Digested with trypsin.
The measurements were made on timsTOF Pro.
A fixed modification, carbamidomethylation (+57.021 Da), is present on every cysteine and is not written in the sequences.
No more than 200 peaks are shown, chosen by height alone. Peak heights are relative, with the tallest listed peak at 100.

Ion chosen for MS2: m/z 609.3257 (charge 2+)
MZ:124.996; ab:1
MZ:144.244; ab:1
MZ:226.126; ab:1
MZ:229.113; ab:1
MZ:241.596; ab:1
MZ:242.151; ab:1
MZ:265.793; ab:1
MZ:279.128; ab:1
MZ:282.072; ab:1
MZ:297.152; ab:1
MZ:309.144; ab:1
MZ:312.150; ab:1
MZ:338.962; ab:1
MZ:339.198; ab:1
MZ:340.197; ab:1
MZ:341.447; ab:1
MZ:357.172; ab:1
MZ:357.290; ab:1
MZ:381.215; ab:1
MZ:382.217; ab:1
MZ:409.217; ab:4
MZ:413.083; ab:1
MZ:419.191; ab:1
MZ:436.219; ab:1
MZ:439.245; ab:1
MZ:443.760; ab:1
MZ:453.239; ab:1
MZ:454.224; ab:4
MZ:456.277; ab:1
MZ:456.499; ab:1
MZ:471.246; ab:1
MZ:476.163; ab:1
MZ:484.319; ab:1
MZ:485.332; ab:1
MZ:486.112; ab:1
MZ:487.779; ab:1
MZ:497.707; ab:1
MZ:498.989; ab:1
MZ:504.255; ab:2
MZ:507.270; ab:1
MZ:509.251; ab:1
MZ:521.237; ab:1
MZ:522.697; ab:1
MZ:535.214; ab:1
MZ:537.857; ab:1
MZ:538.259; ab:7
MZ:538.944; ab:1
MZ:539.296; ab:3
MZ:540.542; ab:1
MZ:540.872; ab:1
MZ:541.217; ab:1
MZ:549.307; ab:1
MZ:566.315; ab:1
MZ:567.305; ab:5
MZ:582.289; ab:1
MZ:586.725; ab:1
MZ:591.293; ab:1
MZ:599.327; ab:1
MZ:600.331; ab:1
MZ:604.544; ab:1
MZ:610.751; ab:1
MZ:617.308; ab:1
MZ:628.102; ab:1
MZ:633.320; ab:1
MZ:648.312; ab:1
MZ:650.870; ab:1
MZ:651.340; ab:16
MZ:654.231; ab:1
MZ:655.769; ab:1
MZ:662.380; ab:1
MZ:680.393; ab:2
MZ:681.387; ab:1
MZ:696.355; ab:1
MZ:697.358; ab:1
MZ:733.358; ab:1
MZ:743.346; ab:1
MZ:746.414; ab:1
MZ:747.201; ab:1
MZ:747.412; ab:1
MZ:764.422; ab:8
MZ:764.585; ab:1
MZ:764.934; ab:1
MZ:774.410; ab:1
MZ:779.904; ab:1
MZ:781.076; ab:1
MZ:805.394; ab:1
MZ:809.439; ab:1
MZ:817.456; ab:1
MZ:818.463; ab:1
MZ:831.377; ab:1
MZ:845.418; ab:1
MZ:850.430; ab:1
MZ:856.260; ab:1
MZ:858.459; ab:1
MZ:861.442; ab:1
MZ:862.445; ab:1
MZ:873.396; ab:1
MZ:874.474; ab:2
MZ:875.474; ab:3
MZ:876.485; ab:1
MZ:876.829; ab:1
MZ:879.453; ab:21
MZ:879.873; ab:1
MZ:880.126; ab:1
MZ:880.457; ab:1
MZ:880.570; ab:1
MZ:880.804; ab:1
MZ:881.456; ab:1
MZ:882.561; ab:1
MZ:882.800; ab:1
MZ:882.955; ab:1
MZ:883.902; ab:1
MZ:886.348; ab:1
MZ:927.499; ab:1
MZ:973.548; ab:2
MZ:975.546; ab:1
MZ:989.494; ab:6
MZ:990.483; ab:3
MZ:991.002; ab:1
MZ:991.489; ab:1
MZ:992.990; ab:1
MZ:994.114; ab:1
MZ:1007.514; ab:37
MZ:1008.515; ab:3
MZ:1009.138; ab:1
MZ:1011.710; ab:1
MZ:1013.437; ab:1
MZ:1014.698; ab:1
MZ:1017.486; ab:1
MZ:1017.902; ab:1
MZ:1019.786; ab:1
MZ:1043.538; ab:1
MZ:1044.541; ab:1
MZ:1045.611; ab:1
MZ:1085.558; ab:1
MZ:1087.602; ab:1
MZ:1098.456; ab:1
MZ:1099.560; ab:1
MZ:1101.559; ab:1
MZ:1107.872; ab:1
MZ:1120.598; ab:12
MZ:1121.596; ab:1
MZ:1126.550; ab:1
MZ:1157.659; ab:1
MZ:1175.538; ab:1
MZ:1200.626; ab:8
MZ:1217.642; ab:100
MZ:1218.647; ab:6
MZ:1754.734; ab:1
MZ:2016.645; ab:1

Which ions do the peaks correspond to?
y3: 409.217
y4: 538.259
y5: 651.340
y6: 764.422
y7: 879.453
y8: 1007.514
y8^2+: 504.255
y9: 1120.598
b3: 339.198
b4: 454.224
b5: 567.305
b6: 680.393
b7: 809.439
b9: 1043.538
y4-17: 521.237
y5-18: 633.320
y6-18: 746.414
y6-17: 747.412
y7-18: 861.442
y8-18: 989.494
y8-17: 990.483
b4-18: 436.219
b5-18: 549.307
b6-18: 662.380
p-18^2+: 600.331
p: 1217.642
internal LQD: 357.172
y7-18 iso1: 862.445
y7 iso1: 880.457
y8-17 iso1: 991.489
y8 iso1: 1008.515
b9 iso1: 1044.541
y9 iso1: 1121.596
p iso1: 1218.647

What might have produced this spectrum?
* PLQDILEAYR 0.99

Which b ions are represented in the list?
b3, b4, b5, b6, b7 and b9.